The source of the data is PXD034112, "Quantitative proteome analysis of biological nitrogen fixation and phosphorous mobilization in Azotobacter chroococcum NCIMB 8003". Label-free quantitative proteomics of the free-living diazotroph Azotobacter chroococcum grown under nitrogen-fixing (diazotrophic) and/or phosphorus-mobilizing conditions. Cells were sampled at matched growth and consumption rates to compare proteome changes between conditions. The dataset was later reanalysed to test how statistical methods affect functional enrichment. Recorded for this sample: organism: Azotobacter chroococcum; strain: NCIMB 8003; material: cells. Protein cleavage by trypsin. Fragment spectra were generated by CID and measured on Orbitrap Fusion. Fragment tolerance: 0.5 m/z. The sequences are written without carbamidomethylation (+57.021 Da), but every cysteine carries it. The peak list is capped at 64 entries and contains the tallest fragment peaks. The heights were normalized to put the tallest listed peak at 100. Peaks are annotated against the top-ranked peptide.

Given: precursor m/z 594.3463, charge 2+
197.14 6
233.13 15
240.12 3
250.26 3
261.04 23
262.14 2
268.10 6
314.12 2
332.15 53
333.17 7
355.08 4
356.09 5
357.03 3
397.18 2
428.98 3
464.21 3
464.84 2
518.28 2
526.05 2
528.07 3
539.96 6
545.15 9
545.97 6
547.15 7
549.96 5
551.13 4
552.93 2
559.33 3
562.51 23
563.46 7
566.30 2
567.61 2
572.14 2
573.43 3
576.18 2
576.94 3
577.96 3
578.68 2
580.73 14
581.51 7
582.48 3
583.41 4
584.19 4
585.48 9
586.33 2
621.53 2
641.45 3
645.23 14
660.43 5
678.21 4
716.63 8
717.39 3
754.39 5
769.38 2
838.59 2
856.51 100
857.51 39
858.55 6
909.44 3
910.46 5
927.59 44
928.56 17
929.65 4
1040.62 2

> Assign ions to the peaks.
660.43 = y(6) | 856.51 = y(8) | 927.59 = y(9) | 1040.62 = y(10) | 261.04 = b(2) | 332.15 = b(3) | 641.45 = b(6) | 838.59 = y(8)-H2O | 909.44 = y(9)-H2O | 910.46 = y(9)-NH3 | 233.13 = a(2) | 585.48 = precursor-H2O^2 | 928.56 = y(9) iso1

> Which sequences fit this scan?
M(+15.99)IAPVLSEIAK 99%

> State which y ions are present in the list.
y6, y8, y9 and y10.

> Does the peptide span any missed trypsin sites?
No missed cleavages.

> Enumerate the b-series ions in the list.
b2, b3 and b6.

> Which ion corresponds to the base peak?
m/z 856.51 is y(8): the last 8 residues (PVLSEIAK), charge 1+.